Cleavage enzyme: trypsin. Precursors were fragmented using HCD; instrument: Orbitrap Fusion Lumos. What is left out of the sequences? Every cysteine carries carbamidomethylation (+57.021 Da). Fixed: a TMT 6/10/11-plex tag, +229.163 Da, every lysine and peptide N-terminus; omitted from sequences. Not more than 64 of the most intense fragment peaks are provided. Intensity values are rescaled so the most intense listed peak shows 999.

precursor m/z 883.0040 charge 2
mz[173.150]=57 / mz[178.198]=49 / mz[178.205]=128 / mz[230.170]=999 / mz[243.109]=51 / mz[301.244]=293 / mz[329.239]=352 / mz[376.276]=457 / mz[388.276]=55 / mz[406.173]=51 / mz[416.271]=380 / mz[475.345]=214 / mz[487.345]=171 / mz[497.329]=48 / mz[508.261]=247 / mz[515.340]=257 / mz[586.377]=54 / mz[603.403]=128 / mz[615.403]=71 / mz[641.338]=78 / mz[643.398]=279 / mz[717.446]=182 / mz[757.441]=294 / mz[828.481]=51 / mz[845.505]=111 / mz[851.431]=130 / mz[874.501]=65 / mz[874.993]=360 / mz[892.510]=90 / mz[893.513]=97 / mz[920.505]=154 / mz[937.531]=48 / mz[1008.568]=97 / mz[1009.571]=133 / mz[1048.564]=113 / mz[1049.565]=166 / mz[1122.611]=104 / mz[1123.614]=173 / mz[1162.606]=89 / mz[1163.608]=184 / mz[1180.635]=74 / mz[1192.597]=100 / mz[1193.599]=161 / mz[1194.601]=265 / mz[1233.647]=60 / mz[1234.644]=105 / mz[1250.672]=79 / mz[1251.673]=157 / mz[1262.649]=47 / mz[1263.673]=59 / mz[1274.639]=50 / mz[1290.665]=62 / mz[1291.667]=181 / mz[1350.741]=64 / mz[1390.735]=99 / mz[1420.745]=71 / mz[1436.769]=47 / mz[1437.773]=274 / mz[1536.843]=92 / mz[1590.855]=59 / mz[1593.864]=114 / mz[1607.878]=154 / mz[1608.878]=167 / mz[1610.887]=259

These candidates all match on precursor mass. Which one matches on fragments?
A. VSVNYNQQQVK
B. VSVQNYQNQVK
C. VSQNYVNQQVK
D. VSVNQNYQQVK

Choose B, VSVQNYQNQVK. Matched ions (b and y): 10 for A, 18 for B, 10 for C and 12 for D.

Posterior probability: 99%
Peaks accounted for: y1 at 376.276 | y2 at 475.345 | y3 at 603.403 | y4 at 717.446 | y5 at 845.505 | y6 at 1008.568 | y7 at 1122.611 | y8 at 1250.672 | y10 at 1436.769 | b1 at 329.239 | b2 at 416.271 | b3 at 515.340 | b4 at 643.398 | b5 at 757.441 | b6 at 920.505 | b7 at 1048.564 | b8 at 1162.606 | b9 at 1290.665 | y3-NH3 at 586.377 | y5-NH3 at 828.481 | y8-NH3 at 1233.647 | b3-H2O at 497.329 | a1 at 301.244 | a2 at 388.276 | a3 at 487.345 | a4 at 615.403 | a6 at 892.510 | int QN at 243.109 | int QNY at 406.173 | whole tag at 230.170 | a6 13C at 893.513